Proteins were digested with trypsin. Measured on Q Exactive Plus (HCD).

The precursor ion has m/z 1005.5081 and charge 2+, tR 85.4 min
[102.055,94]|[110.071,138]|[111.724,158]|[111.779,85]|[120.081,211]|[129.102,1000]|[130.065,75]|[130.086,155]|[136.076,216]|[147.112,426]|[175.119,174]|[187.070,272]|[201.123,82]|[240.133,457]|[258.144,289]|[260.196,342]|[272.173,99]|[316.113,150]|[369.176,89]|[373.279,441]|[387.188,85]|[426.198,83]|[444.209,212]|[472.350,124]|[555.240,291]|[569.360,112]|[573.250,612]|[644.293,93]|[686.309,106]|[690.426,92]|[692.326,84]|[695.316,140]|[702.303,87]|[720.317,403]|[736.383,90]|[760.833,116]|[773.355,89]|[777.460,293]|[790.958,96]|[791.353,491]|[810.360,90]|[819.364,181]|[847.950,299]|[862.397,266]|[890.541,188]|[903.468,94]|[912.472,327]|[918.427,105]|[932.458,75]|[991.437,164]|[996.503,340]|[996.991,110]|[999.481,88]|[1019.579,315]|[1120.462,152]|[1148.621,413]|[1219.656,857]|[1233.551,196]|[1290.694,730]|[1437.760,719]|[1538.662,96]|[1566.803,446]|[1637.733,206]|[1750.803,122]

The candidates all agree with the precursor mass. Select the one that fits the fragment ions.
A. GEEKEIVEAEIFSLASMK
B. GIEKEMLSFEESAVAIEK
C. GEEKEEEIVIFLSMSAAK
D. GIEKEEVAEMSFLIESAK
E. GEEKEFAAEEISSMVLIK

It's E: GEEKEFAAEEISSMVLIK. The matched b and y ions number 10 for A, 2 for B, 11 for C, 2 for D and 30 for E.

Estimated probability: 99%
Labelled peaks: imm. E at 102.055 | imm. F at 120.081 | y1-H2O at 129.102 | y1-NH3 at 130.086 | y1 at 147.112 | b2 at 187.070 | IS internal at 201.123 | EK-H2O internal at 240.133 | EK internal at 258.144 | y2 at 260.196 | b3 at 316.113 | EEK-H2O internal at 369.176 | y3 at 373.279 | EEK internal at 387.188 | b4-H2O at 426.198 | b4 at 444.209 | y4 at 472.350 | b5-H2O at 555.240 | b5 at 573.250 | y6 at 690.426 | a6 at 692.326 | b13-H2O^2 at 695.316 | b6-H2O at 702.303 | b6 at 720.317 | b14-H2O^2 at 760.833 | y7 at 777.460 | b7 at 791.353 | b15-H2O^2 at 810.360 | b15^2 at 819.364 | y15^2 at 847.950 | b8 at 862.397 | y8 at 890.541 | y16-H2O^2 at 903.468 | y16^2 at 912.472 | b17^2 at 932.458 | b9 at 991.437 | precursor-H2O^2 at 996.503 | precursor-NH3^2 at 996.991 | y9 at 1019.579 | b10 at 1120.462 | y10 at 1148.621 | y11 at 1219.656 | b11 at 1233.551 | y12 at 1290.694 | y13 at 1437.760 | b14 at 1538.662 | y14 at 1566.803 | b15 at 1637.733 | b16 at 1750.803